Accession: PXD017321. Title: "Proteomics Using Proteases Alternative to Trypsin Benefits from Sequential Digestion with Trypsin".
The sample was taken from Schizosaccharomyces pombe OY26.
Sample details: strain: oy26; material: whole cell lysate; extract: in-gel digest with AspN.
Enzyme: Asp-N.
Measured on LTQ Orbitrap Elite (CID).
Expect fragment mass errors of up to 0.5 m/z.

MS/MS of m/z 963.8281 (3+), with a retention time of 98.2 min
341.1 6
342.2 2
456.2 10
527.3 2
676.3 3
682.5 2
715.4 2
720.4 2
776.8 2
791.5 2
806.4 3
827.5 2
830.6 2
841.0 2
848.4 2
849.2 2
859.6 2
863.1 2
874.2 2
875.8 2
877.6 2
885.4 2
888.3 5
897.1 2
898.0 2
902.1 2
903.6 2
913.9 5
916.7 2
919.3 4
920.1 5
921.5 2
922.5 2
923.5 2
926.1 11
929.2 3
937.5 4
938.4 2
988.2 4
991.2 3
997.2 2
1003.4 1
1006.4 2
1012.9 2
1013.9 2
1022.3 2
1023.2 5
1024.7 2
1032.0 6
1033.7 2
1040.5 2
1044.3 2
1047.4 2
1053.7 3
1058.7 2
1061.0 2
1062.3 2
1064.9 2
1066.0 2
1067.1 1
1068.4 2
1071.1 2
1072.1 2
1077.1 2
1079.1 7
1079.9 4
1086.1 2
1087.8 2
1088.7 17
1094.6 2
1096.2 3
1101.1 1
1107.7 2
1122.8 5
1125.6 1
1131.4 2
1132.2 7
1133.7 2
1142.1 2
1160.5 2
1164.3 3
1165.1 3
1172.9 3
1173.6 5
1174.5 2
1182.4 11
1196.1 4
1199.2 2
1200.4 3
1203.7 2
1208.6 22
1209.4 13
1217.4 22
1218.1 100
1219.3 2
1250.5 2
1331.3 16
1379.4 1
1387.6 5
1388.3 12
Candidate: PEQLVLRATLEGHSGWVTSLSTAPENP
Reliability: good
PTMs: none; Precursor mass error: -1.5 ppm; Bond coverage: 4 of 26; Species: Schizosaccharomyces pombe; Precursor neutral mass: 2888.462 Da
Fragment annotation: 456.2 -> y4+, 527.3 -> y5+, 937.5 -> b17++, 988.2 -> b18++, 1182.4 -> b22++, 1218.1 -> b23++, 1208.6 -> b23-H2O++